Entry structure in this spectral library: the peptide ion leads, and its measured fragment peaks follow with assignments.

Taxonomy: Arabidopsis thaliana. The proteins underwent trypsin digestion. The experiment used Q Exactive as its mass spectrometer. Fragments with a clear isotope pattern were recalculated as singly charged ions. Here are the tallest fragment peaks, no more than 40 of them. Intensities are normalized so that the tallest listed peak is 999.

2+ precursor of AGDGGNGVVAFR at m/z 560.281
127.050	26	?
129.065	118	b2
129.102	31	?
173.055	31	int(GD)
175.118	174	y1
244.092	105	b3
261.156	29	?
305.159	37	y2-NH3
312.128	21	?
322.185	104	y2
340.160	39	?
393.223	404	y3
431.784	26	?
437.141	23	?
442.079	78	?
455.150	180	b6-NH3
472.176	23	b6
479.039	22	?
487.243	49	y10-H2O(2+)
490.780	25	?
492.291	999	y4
511.185	33	b7-H2O
512.172	90	b7-NH3
542.761	35	?
551.271	34	precursor-H2O(2+)
591.358	278	y5
610.253	27	b8-H2O
648.380	970	y6
727.378	26	?
745.395	48	y7-NH3
762.423	527	y7
767.360	25	?
777.387	109	?
793.546	24	?
802.416	31	y8-NH3
819.443	439	y8
859.439	31	y9-NH3
876.464	703	y9
991.494	169	y10
1048.515	31	y11
Confidence: very strong, 99%

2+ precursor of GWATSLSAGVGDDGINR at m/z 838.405
122.441	40	?
151.938	41	?
158.790	38	?
177.863	47	?
179.646	42	?
216.113	59	a2
217.303	43	?
218.209	55	?
230.231	50	?
231.885	46	?
244.107	106	b2
254.710	51	?
256.287	46	?
308.956	65	?
333.832	58	?
415.273	68	?
431.804	57	?
439.728	146	?
459.268	114	y4
569.242	64	?
574.295	121	y5
610.260	61	?
617.158	56	?
652.748	82	?
702.611	67	?
708.777	67	?
746.341	386	y7
845.413	75	y8
902.430	659	y9
944.929	77	?
973.471	401	y10
1060.498	999	y11
1173.583	90	y12
1260.611	84	y13
Confidence: very strong, 99%

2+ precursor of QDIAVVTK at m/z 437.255
120.081	196	?
129.102	441	y1-H2O
130.086	157	y1-NH3
143.118	83	?
147.113	383	y1
157.133	157	int(IA-CO)
175.119	279	?
185.128	85	int(IA)
201.123	481	int(VT)
210.950	153	?
226.082	80	b2-H2O
227.066	73	b2-NH3
244.092	104	b2
244.165	68	?
248.160	595	y2
288.203	65	?
303.178	101	?
340.149	184	b3-NH3
347.229	457	y3
401.532	82	?
402.248	80	?
406.693	71	?
407.704	351	?
410.204	179	b4-H2O
411.187	88	b4-NH3
444.393	117	?
446.297	426	y4
465.828	64	?
509.271	392	b5-H2O
517.333	752	y5
543.326	92	?
594.130	75	?
644.373	94	?
656.406	134	?
689.357	275	?
727.355	109	?
745.442	103	y7
852.454	999	?
855.493	659	?
873.547	165	?
Confidence: very strong, 99%